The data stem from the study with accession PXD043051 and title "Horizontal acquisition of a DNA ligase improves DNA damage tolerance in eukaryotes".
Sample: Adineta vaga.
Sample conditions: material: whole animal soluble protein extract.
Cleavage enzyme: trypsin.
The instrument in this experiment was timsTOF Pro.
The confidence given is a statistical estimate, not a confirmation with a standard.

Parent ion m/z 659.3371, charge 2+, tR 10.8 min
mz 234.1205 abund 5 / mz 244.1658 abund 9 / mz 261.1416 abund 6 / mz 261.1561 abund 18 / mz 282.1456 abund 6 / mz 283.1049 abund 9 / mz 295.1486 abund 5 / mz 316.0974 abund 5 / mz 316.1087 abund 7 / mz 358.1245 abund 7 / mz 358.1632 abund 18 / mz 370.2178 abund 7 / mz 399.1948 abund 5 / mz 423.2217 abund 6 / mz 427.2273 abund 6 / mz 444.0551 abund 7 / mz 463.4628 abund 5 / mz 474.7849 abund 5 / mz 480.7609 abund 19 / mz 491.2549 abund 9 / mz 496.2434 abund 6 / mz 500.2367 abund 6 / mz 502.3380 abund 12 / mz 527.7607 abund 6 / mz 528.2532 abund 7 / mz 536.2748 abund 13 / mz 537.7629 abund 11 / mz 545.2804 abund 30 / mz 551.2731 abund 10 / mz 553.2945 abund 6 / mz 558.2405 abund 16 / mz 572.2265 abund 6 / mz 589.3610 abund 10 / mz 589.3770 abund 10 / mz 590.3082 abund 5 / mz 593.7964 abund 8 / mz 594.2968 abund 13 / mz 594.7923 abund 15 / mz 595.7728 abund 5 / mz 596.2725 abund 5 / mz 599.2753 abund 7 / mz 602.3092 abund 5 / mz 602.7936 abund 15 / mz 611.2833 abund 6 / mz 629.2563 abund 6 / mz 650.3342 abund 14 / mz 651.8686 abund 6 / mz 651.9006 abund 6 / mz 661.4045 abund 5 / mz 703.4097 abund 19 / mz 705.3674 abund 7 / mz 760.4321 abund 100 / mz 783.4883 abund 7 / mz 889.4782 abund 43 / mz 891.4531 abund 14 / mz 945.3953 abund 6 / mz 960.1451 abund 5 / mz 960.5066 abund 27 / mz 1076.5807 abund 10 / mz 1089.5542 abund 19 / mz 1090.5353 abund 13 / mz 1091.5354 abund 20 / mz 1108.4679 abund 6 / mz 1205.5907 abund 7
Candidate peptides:
1) LDEAEGNSLKGGK (confidence 0.99)
Molecular formula: C54H92N16O22
Monoisotopic mass: 1316.6572 Da
Precursor mass error: +1.8 ppm
Cleavages seen: 8 of 12
Measured neutral mass: 1316.660 Da
Ion assignments:
261.1561 y3
502.3380 y5
703.4097 y7
760.4321 y8
889.4782 y9
960.5066 y10
480.7609 y10²⁺
1089.5542 y11
545.2804 y11²⁺
602.7936 y12²⁺
358.1632 b3
558.2405 b5
536.2748 y11-H2O²⁺
650.3342 precursor-H2O²⁺